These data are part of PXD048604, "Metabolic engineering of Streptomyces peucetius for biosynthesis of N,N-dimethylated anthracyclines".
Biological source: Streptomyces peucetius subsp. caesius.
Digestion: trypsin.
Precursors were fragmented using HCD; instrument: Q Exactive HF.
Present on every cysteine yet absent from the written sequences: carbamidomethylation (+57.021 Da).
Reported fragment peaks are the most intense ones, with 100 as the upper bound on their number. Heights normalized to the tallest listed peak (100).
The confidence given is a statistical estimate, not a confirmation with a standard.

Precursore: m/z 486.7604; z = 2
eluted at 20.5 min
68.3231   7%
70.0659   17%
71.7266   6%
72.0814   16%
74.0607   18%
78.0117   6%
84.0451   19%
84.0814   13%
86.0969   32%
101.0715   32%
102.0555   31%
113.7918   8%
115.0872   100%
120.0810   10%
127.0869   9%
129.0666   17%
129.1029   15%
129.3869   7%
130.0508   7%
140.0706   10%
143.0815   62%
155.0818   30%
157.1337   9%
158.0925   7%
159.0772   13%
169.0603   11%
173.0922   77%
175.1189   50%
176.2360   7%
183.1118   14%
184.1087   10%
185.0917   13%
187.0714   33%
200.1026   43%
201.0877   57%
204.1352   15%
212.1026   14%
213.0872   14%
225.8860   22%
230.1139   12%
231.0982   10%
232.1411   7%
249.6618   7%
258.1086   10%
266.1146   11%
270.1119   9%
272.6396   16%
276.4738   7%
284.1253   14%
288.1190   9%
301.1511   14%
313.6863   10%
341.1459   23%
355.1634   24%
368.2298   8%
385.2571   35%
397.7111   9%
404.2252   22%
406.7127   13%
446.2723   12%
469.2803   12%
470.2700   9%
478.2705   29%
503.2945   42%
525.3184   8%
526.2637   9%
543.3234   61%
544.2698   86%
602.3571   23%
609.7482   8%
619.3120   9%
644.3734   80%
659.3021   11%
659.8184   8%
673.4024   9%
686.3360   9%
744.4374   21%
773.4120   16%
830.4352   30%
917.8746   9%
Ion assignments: {"y1 +R": 175.1189, "y3 +PI": 385.2571, "y5 +GT": 543.3234, "y6 +T": 644.3734, "y7 +E": 773.4120, "y8 +G": 830.4352, "b2 +AA": 143.0815, "b3 +G": 200.1026, "y1-NH3": 158.0925, "y3-NH3": 368.2298, "y4-NH3": 469.2803, "y5-H2O": 525.3184, "y6-H2O^2+": 313.6863, "y8-H2O^2+": 406.7127, "a2": 115.0872, "AGE internal": 258.1086, "GET internal": 288.1190, "imm. P": 70.0659, "imm. T": 74.0607, "imm. E-H2O": 84.0451, "imm. L/I": 86.0969, "imm. E": 102.0555}
Possible sequences:
  AAGETGTPIR - 99%
PTMs: none | Monoisotopic mass: 971.5036 Da | Error: +2.7 ppm | Backbone bonds with an ion: 6 of 9 | Measured neutral mass: 971.506 Da | Residues the ladder does not order: G6-T7, P8-I9